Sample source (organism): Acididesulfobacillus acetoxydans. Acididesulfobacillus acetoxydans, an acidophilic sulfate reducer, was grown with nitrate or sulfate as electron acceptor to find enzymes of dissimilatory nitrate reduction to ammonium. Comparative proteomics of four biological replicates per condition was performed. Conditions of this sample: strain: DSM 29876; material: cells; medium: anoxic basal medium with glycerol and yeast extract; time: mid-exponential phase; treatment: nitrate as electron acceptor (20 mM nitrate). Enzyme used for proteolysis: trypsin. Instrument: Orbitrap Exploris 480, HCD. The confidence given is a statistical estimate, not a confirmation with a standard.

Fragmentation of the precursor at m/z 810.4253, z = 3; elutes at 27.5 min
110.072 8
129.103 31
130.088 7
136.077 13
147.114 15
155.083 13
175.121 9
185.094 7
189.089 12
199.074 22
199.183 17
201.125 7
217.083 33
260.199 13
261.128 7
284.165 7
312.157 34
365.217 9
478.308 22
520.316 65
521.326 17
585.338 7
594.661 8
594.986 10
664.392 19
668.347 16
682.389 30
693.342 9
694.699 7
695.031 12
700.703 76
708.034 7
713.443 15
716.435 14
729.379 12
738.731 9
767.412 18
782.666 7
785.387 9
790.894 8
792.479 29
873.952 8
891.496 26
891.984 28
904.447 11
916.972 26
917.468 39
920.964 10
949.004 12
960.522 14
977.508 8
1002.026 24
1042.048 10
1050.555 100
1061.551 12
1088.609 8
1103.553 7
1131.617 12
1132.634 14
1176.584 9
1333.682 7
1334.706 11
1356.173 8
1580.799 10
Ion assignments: y1 +K (147.114), y2 +I (260.199), y4 +PY (520.316), y6 +PV (716.435), y9 +KDE (1088.609), y11 +MN (1333.682), y16^2 (916.972), y18^2 +GI (1002.026), y19^2 +P (1050.555), y19^3 (700.703), b2 +DT (217.083), y1-18 (129.103), y1-17 (130.088), y19-17^2 (1042.048), b2-18 (199.074), b3-18 (312.157), a2 (189.089), imm(Y) (136.077), y16^2 isotope (917.468)
ID: DTLPGISQNAVMNKDEPVPYIK
Certainty: confident
Formula: C107H173N27O35S; Theoretical neutral mass: 2428.2308 Da; Backbone bonds with an ion: 10 of 21; From protein: CRISPR-associated protein, TM1812 family (DEACI_0123, A0A8S0VYA6); Precursor neutral mass: 2428.254 Da; Stretches of unproven order: D1-T2, G5-I6, S7-V11, M12-N13, K14-E16, P17-V18, P19-Y20